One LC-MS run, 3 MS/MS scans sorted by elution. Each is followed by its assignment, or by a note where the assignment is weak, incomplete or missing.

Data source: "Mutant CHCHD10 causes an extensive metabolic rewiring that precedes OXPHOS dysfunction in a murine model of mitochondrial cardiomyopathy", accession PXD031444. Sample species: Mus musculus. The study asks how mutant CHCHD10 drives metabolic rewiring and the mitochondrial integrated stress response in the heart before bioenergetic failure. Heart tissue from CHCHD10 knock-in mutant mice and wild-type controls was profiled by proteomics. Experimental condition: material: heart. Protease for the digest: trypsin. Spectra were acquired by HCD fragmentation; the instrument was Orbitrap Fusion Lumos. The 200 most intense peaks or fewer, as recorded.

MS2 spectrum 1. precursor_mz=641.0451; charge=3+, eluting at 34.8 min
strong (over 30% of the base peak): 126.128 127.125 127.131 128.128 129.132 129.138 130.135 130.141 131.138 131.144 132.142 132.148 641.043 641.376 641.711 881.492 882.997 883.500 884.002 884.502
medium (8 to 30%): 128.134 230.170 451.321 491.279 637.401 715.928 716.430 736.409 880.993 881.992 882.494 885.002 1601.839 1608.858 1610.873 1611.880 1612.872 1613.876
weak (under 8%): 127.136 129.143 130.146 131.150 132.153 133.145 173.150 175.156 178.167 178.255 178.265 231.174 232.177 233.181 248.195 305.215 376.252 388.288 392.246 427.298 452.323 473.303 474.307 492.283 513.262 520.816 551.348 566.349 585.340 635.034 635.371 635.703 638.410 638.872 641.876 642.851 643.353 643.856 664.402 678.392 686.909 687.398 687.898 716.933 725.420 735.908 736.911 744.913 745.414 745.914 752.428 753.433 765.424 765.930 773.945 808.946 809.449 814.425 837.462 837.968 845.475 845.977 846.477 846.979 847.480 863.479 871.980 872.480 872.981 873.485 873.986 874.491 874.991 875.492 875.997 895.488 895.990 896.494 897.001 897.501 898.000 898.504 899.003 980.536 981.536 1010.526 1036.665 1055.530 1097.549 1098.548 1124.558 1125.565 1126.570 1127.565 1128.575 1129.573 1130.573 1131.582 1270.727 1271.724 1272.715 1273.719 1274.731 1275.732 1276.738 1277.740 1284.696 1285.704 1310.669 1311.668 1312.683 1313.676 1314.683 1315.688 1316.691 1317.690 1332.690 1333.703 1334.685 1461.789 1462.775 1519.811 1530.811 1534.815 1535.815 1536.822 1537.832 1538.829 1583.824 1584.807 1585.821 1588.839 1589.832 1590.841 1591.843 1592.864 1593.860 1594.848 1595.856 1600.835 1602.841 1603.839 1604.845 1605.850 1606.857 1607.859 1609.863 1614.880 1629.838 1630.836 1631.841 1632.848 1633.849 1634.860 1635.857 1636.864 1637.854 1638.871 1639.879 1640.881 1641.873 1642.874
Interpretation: [TMTpro]-ADIK[TMTpro]APEDK[TMTpro], carrying a sodium ion in place of a proton (+21.982 Da) at an undetermined site, about even, 40%
Annotated peaks: 641.376 is p+++ isotope; 127.131 is reporter; 128.128 is reporter; 132.142 is reporter; 641.043 is p+++; 126.128 is reporter; 129.132 is reporter; 127.125 is reporter; 131.144 is reporter; 130.135 is reporter; 131.138 is reporter; 132.148 is reporter; 129.138 is reporter; 130.141 is reporter; 641.711 is p+++ 2nd isotope; 451.321 is y1; 736.409 is b8++ isotope; 716.430 is y7++ isotope; 715.928 is y7++; 491.279 is b2; 128.134 is reporter; 735.908 is b8++; 305.215 is tag ion; 452.323 is y1 isotope; 736.911 is b8++ 2nd isotope; 133.145 is reporter; 716.933 is y7++ 2nd isotope; 376.252 is b1; 678.392 is b7++; 492.283 is b2 isotope; 127.136 is reporter; 814.425 is y4; 635.371 is p-NH3+++; 566.349 is y2; 129.143 is reporter; 131.150 is reporter; 132.153 is reporter; 1036.665 is b4; 635.703 is p-NH3+++ isotope; 130.146 is reporter

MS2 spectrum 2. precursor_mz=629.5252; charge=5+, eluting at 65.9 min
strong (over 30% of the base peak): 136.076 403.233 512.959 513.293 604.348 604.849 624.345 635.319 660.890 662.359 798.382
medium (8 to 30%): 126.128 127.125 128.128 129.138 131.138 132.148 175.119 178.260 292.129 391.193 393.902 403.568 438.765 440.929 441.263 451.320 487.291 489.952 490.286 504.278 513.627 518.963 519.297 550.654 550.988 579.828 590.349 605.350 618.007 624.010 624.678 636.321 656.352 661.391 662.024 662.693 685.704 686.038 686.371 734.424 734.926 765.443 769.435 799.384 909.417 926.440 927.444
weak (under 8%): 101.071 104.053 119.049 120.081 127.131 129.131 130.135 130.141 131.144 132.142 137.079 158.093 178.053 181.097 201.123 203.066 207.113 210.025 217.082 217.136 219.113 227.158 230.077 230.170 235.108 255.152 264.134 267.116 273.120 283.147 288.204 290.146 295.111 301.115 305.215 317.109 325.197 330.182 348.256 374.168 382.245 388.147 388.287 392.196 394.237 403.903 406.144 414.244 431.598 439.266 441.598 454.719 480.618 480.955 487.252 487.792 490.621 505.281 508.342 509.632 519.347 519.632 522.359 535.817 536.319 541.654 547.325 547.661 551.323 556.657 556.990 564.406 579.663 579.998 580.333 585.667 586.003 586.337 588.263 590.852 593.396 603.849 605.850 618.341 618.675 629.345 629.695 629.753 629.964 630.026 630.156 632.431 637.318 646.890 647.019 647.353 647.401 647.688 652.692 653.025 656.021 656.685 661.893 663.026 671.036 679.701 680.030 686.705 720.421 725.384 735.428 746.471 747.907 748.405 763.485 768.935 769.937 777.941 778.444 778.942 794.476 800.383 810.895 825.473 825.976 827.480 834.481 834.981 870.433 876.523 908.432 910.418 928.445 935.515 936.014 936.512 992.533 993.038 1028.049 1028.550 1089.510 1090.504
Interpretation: [TMTpro]-KRSEAPPHIFSISDNAYQYMLTDR, almost certain, 98%
Backbone bonds with an ion: 19 of 23
Residues whose order the peaks leave open: K1-A5
Annotated peaks: 136.076 is imm. Y; 604.348 is b8++; 798.382 is y6; 403.233 is b8+++; 624.345 is b14+++ isotope; 635.319 is y5; 662.359 is b15+++ isotope; 660.890 is b9++; 604.849 is b8++ isotope; 624.010 is b14+++; 175.119 is y1; 438.765 is b5++; 926.440 is y7; 504.278 is y4; 686.038 is b16+++ isotope; 685.704 is b16+++; 403.568 is b8+++ isotope; 799.384 is y6 isotope; 662.024 is b15+++; 518.963 is b11+++; 519.297 is b11+++ isotope; 440.929 is b9+++; 661.391 is b9++ isotope; 662.693 is b15+++ 2nd isotope; 391.193 is y3; 734.424 is b10++; 909.417 is y7-NH3; 441.263 is b9+++ isotope; 686.371 is b16+++ 2nd isotope; 624.678 is b14+++ 2nd isotope; 927.444 is y7 isotope; 489.952 is b10+++; 292.129 is YQ internal; 128.128 is reporter; 126.128 is reporter; 132.148 is reporter; 636.321 is y5 isotope; 127.125 is reporter; 734.926 is b10++ isotope; 129.138 is reporter; 769.435 is b11-H2O++ isotope; 487.291 is b6++; 490.286 is b10+++ isotope; 605.350 is b8++ 2nd isotope; 131.138 is reporter; 101.071 is imm. Q; 910.418 is y7-NH3 isotope; 137.079 is imm. Y isotope; 439.266 is b5++ isotope; 505.281 is y4 isotope; 130.135 is reporter; 535.817 is b7++; 129.131 is reporter; 768.935 is b11-H2O++; 130.141 is reporter; 127.131 is reporter; 586.003 is b13+++ isotope; 325.197 is b6+++; 661.893 is b9++ 2nd isotope; 935.515 is b14++; 777.941 is b11++; 1089.510 is y8; 132.142 is reporter; 454.719 is y7-H2O++; 778.444 is b11++ isotope; 120.081 is imm. F; 131.144 is reporter; 936.014 is b14++ isotope; 800.383 is y6 2nd isotope; 267.116 is YM-CO internal; 585.667 is b13+++; 519.632 is b11+++ 2nd isotope; 158.093 is y1-NH3; 769.937 is b11-H2O++ 2nd isotope; 374.168 is y3-NH3; 993.038 is b15++ isotope; 403.903 is b8+++ 2nd isotope; 556.657 is b12+++; 295.111 is YM internal; 834.481 is b12++; 686.705 is b16+++ 3rd isotope; 388.147 is SDNA internal; 908.432 is y7-H2O; 735.428 is b10++ 2nd isotope; 1028.049 is b16++; 305.215 is tag ion; 556.990 is b12+++ isotope; 825.473 is b12-H2O++; 992.533 is b15++; 1090.504 is y8 isotope; 928.445 is y7 2nd isotope; 290.146 is y2; 936.512 is b14++ 2nd isotope; 825.976 is b12-H2O++ isotope; 1028.550 is b16++ isotope; 203.066 is SD internal; 663.026 is b15+++ 3rd isotope; 490.621 is b10+++ 2nd isotope; 317.109 is SDN internal; 230.077 is DN internal; 487.252 is y4-NH3; 637.318 is y5 2nd isotope; 487.792 is b6++ isotope; 273.120 is y2-NH3; 834.981 is b12++ isotope; 536.319 is b7++ isotope; 207.113 is FS-CO internal; 441.598 is b9+++ 2nd isotope; 392.196 is y3 isotope; 104.053 is imm. M; 586.337 is b13+++ 2nd isotope; 778.942 is b11++ 2nd isotope; 235.108 is FS internal; 217.082 is SE internal; 201.123 is SI internal; 264.134 is YQ-CO internal; 876.523 is b5; 301.115 is DNA internal; 605.850 is b8++ 3rd isotope

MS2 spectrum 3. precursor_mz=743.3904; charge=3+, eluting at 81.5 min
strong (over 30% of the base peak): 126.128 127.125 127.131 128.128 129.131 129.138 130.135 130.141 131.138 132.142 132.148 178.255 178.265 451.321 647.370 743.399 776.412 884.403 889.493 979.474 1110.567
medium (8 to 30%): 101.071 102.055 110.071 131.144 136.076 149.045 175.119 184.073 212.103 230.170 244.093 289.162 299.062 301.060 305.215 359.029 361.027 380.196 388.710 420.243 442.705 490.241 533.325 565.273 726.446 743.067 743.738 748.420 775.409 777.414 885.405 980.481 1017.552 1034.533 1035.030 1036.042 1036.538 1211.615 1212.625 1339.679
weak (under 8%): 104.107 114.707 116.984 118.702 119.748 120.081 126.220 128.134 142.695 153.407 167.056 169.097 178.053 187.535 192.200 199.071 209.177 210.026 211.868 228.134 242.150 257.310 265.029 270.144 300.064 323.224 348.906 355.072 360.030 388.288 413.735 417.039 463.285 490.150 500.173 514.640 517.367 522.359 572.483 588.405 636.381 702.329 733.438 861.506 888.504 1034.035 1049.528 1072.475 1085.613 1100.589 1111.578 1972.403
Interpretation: [TMTpro]-DLNELQTLIE[Dehydrated]AHFENR, highly likely, 90%
Backbone bonds with an ion: 12 of 15
Residues whose order the peaks leave open: E10-A11, F13-E14
Annotated peaks: 776.412 is b4; 884.403 is y7; 979.474 is y8-H2O; 130.135 is reporter; 130.141 is reporter; 647.370 is b3; 1110.567 is y9; 127.125 is reporter; 129.131 is reporter; 126.128 is reporter; 128.128 is reporter; 132.142 is reporter; 132.148 is reporter; 129.138 is reporter; 131.138 is reporter; 127.131 is reporter; 889.493 is b5; 1211.615 is y10; 131.144 is reporter; 420.243 is b1; 490.241 is y8-H2O++; 533.325 is b2; 305.215 is tag ion; 885.405 is y7 isotope; 980.481 is y8-H2O isotope; 748.420 is a4; 442.705 is y7++; 102.055 is imm. E; 289.162 is y2; 1017.552 is b6; 244.093 is NE internal; 565.273 is y4; 175.119 is y1; 110.071 is imm. H; 1339.679 is y11; 101.071 is imm. Q; 1212.625 is y10 isotope; 777.414 is b4 isotope; 1100.589 is b7-H2O; 242.150 is LQ internal; 861.506 is a5; 702.329 is y5; 228.134 is LN internal; 1111.578 is y9 isotope; 120.081 is imm. F; 128.134 is reporter